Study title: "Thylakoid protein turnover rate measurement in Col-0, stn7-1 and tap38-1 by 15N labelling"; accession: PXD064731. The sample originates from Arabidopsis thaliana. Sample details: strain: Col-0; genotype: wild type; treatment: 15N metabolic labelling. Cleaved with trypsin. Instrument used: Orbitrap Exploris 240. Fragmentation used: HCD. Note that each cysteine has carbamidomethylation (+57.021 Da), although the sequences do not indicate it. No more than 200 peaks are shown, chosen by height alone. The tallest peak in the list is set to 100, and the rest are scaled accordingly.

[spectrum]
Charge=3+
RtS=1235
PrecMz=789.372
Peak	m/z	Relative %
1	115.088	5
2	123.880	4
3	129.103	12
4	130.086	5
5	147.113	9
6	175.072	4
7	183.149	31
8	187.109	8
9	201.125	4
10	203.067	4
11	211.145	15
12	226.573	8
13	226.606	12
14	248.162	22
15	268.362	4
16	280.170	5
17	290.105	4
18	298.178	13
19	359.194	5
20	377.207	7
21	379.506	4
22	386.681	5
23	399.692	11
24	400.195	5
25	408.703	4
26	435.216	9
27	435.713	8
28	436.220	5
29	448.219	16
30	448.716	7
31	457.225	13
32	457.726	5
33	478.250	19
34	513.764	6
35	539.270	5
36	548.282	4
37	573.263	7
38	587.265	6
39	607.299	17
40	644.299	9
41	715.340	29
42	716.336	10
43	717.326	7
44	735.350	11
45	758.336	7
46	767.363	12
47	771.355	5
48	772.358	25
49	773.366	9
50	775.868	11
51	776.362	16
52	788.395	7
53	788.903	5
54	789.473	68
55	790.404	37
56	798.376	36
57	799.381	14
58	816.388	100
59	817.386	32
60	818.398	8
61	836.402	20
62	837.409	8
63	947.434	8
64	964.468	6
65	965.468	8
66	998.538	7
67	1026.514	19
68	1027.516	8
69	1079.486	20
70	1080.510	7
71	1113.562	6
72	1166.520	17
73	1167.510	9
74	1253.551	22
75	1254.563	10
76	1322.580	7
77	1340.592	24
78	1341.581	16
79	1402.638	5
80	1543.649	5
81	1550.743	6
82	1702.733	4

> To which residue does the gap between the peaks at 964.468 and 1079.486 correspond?
Observed 115.018, residue mass 115.027, matched to aspartate (D).

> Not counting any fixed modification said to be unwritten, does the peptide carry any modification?
No modification to report.

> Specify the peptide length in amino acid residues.
The peptide is 22 residues long.

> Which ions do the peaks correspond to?
y1 +K 147.113
y2 +T 248.162
y3 +E 377.207
y4 +T 478.250
y5 +E 607.299
y6 +Q 735.350
y7 +T 836.402
y8 +Q 964.468
y9 +D 1079.486
y10 +S 1166.520
y11 +S 1253.551
y12 +S 1340.592
y14 +PL 1550.743
y14++ 775.868
b2 +VS 187.109
b5 +RDD 573.263
b6 +A 644.299
b7 +A 715.340
b8 +T 816.388
b8++ 408.703
b9++ +P 457.225
b10 +L 1026.514
b10++ 513.764
b11 +S 1113.562
b14 +SSD 1402.638
y1-H2O 129.103
y1-NH3 130.086
y3-H2O 359.194
y8-NH3 947.434
y12-H2O 1322.580
y14-NH3++ 767.363
b8-H2O 798.376
b8-H2O++ 399.692
b9-H2O++ 448.219
b11-H2O++ 548.282
a8 788.395
internal SS 175.072
internal PL-CO 183.149
internal LS 201.125
internal SD 203.067
internal PL 211.145
internal PLS 298.178
b8-H2O++ isotope 400.195
b9++ isotope 457.726
b8-H2O isotope 799.381
b8 isotope 817.386
y7 isotope 837.409
b10 isotope 1027.516
y11 isotope 1254.563

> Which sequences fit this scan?
VSRDDAATPLSSSDQTQETETK
Certainty: 0.99

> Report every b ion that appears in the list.
b2, b5, b6, b7, b8, b9, b10, b11 and b14.